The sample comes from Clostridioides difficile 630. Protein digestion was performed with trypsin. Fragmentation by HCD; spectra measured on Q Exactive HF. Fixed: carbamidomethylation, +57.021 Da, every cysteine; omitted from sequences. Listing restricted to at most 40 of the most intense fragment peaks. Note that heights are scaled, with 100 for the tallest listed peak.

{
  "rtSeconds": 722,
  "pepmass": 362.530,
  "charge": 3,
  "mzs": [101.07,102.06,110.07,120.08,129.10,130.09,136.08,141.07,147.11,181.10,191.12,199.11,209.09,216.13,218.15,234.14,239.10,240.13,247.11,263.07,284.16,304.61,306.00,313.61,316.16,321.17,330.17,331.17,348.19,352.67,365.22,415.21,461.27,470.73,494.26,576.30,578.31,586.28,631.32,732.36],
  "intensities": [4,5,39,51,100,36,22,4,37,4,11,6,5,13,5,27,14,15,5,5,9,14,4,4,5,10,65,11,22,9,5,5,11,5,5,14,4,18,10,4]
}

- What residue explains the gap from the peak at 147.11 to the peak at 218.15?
  Peak-to-peak difference 71.04; matches alanine (A), residue mass 71.04.

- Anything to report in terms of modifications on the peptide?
  No, none to report.

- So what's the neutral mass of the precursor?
  The value is 1084.568 Da, the product of (m/z − 1.00728) and 3.

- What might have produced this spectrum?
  {"KQPTHEFAK": "very high"}

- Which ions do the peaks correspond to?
  129.10 is y1-H2O+, 120.08 is F immonium, 110.07 is H immonium, 147.11 is y1+, 130.09 is y1-NH3+, 348.19 is y3-NH3+, 240.13 is b2-NH3+, 631.32 is y5+, 352.67 is b6-NH3++, 415.21 is y7++, 218.15 is y2+, 470.73 is y8-NH3++, 494.26 is y4+, 102.06 is E immonium, 316.16 is y5++, 365.22 is y3+, 732.36 is y6+, 101.07 is Q immonium

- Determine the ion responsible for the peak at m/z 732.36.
  Ion: y6+. m/z: 732.36. Corresponds to the last 6 residues (THEFAK), charge 1+.

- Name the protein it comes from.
  Delta-lactam-biosynthetic de-N-acteylase (CD630_14300, Q18BV2), residues 216 to 224.